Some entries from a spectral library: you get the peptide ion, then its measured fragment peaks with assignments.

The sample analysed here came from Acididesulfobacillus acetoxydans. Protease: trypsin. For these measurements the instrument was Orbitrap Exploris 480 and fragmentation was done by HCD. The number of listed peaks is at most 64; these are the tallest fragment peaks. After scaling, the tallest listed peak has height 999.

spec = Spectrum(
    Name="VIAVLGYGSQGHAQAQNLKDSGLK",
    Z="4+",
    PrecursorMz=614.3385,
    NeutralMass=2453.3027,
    ions=[(111.399, 34), (129.103, 27, "y1-H2O+"), (130.087, 17, "y1-NH3+"), (136.076, 33, "Y immonium"), (143.119, 41), (147.113, 50, "y1+"), (171.114, 45), (173.130, 17), (185.166, 135, "a2+"), (193.099, 20), (199.181, 474), (203.103, 37), (213.089, 22), (213.161, 85, "b2+"), (215.141, 19), (227.176, 332), (231.098, 82), (246.157, 59), (260.199, 17, "y2+"), (284.198, 87, "b3+"), (310.213, 47), (318.095, 35), (326.174, 29), (328.225, 79), (344.185, 16), (386.734, 195), (404.253, 20, "y4+"), (411.263, 25), (417.164, 23), (439.258, 88), (457.268, 36), (492.771, 33, "y9-H2O++"), (501.781, 27, "y9++"), (547.347, 42), (549.317, 74), (558.318, 42), (584.288, 24), (596.854, 21), (605.859, 250), (626.351, 33), (634.659, 21, "y18+++"), (634.995, 37, "y18+++ 13C"), (653.667, 57, "y19+++"), (675.406, 17), (691.361, 50, "b14++"), (696.373, 20, "y13-H2O++"), (697.373, 48), (733.894, 24, "y14++"), (772.460, 802), (810.457, 36), (811.465, 47), (821.441, 37), (841.444, 21, "y16++"), (856.452, 31), (869.953, 52, "y17++"), (883.491, 27), (901.503, 187), (951.492, 41, "y18++"), (979.992, 102, "y19++"), (982.512, 58), (984.540, 27, "y9-H2O+"), (1002.552, 999, "y9+"), (1036.532, 38, "y20++"), (1115.638, 120)]
)
Certainty: high